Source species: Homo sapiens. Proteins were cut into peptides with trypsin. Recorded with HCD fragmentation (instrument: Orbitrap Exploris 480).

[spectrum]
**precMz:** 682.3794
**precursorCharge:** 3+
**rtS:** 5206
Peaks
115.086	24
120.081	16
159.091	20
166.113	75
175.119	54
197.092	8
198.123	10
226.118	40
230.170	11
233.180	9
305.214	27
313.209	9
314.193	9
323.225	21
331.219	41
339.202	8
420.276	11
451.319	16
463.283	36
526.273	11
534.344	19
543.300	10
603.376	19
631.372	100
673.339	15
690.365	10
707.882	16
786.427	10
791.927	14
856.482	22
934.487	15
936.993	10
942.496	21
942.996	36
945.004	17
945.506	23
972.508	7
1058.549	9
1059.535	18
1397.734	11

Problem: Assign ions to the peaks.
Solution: [(175.119, "y1"), (331.219, "y2"), (166.113, "y2++"), (543.300, "y4"), (690.365, "y5"), (707.882, "y11++"), (791.927, "y13++"), (463.283, "b2"), (631.372, "b4"), (856.482, "b6"), (313.209, "y2-H2O"), (314.193, "y2-NH3"), (526.273, "y4-NH3"), (673.339, "y5-NH3"), (786.427, "y6-NH3"), (972.508, "y7-NH3"), (1058.549, "y8-H2O"), (1059.535, "y8-NH3"), (1397.734, "y11-NH3"), (603.376, "a4"), (198.123, "int PQ-CO"), (226.118, "int PQ"), (339.202, "int PQI"), (120.081, "immonium F"), (159.091, "immonium W"), (305.214, "intact tag")]

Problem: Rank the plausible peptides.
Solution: {"[+304.2071]-GTPAPQISWIFPDRR": "secure, 99%"}

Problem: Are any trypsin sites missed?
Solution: missed=1; after R14.

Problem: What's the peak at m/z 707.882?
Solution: You are looking at y11++ at m/z 707.882, which corresponds to the last 11 residues (PQISWIFPDRR), charge 2+.

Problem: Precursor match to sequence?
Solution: The calculated m/z is 682.3799, so the error is -0.7 ppm.

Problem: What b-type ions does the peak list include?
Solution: b2, b4 and b6.